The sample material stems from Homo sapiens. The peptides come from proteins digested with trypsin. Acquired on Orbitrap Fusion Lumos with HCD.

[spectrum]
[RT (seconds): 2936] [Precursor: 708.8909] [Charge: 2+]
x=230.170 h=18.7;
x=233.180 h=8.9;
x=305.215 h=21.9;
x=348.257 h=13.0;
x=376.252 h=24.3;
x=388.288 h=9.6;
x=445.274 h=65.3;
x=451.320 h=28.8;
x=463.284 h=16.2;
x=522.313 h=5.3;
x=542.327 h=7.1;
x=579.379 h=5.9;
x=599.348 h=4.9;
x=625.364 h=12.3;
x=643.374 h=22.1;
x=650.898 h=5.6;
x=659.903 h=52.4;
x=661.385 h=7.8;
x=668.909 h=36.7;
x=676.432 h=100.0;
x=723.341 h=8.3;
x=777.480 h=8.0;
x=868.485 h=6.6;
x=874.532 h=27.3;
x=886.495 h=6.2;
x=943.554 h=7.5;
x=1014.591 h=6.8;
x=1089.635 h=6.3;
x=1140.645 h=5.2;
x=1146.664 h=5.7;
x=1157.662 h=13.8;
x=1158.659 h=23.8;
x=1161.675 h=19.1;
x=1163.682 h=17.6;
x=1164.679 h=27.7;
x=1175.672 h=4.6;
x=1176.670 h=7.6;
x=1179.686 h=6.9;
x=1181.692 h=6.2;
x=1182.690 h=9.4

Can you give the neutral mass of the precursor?
The m/z less the proton mass (1.00728), all multiplied by 2, is 1415.767 Da.

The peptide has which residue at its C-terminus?
It is lysine (K).

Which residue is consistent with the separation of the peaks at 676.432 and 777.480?
The peaks are 101.048 apart, matching threonine (T) with residue mass 101.048.

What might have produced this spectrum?
[TMTpro]-AS[Phospho]PTPQK[TMTpro]
Confidence: confident, 99%

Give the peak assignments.
y_1 = 451.320, y_2 = 579.379, y_3 = 676.432, y_4 = 777.480, y_5 = 874.532, b_1 = 376.252, y_6-H3PO4 = 943.554, b_2-H3PO4 = 445.274, b_3-H3PO4 = 542.327, b_4-H3PO4 = 643.374, b_4-H2O = 723.341, b_6-H3PO4 = 868.485, a_1 = 348.257, precursor-H3PO4(2+) = 659.903, tag ion = 305.215

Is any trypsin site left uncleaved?
No site was missed.

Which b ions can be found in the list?
b1.

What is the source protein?
Neuronal migration protein doublecortin (DCX, O43602), residues 286 to 292.

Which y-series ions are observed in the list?
y1, y2, y3, y4 and y5.